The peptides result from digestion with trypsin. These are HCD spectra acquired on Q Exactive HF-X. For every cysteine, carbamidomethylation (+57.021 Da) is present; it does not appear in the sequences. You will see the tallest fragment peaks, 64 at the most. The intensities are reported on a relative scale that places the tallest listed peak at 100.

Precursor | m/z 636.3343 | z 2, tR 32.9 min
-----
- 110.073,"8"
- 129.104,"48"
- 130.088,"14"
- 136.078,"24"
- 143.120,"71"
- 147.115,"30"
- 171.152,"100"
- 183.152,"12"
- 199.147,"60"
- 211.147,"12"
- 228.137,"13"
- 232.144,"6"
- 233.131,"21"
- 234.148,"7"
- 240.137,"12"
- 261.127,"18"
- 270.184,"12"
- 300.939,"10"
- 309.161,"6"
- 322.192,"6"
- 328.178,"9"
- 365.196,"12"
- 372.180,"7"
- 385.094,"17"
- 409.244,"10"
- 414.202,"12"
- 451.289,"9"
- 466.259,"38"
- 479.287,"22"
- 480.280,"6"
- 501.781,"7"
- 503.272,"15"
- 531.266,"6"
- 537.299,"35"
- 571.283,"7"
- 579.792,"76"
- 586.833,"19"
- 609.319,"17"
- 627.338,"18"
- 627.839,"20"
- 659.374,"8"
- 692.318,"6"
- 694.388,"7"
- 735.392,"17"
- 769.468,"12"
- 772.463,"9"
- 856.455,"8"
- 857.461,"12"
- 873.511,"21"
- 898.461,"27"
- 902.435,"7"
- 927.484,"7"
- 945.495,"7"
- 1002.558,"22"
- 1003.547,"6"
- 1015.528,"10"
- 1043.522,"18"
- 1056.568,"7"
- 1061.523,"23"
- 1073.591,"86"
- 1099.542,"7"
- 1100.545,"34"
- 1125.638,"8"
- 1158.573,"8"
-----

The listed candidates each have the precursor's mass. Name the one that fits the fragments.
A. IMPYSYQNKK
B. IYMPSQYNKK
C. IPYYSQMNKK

C, peptide IPYYSQMNKK.

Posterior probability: 0.99
Annotation:
y1-18	129.104
y1-17	130.088
Y immonium	136.078
y1	147.115
a2	183.152
b2	211.147
y4-17	503.272
y8^2	531.266
y9-17^2	571.283
y9^2	579.792
y6	735.392
y7	898.461
y8-18	1043.522
y8	1061.523
y9	1158.573